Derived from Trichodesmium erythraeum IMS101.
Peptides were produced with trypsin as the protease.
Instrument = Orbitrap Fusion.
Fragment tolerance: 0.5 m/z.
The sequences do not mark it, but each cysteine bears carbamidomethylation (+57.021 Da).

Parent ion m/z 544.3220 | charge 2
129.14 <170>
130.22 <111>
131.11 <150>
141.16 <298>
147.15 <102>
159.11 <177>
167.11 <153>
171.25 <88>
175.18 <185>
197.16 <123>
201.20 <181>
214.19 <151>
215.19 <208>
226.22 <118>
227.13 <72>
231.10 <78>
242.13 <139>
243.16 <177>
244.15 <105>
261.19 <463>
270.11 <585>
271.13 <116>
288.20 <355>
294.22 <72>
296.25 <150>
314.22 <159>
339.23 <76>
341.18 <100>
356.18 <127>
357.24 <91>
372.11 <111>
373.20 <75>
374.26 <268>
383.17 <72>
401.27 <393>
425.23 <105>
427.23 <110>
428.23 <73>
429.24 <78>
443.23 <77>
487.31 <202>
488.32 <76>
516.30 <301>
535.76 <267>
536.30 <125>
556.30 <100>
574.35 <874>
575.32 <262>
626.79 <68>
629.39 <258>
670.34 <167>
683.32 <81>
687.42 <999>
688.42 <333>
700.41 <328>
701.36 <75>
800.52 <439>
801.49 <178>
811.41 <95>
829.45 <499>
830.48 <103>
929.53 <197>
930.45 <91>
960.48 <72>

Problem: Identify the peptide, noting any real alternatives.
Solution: GTEILSLLNK (99%)

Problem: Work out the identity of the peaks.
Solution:
ion	m/z
y1-H2O	129.14
a2	131.11
b2-H2O	141.16
y1	147.15
b2	159.11
y2-H2O	243.16
y2	261.19
b3-H2O	270.11
b3	288.20
y3-H2O	356.18
y3	374.26
b4-H2O	383.17
b4	401.27
y4	487.31
y4+i	488.32
y9²⁺	516.30
y5	574.35
y5+i	575.32
y6	687.42
y6+i	688.42
y7	800.52
y7+i	801.49
y8	929.53
y8+i	930.45

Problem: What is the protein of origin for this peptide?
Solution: Ribosome-binding factor A (rbfA, Q110L1), residues 104 to 113.

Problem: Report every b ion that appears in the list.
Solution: b2, b3 and b4.

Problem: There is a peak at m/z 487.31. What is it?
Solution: The ion observed at m/z 487.31 is y4. It represents the last 4 residues (LLNK), charge 1+.

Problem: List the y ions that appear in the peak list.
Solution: y1, y2, y3, y4, y5, y6, y7, y8 and y9.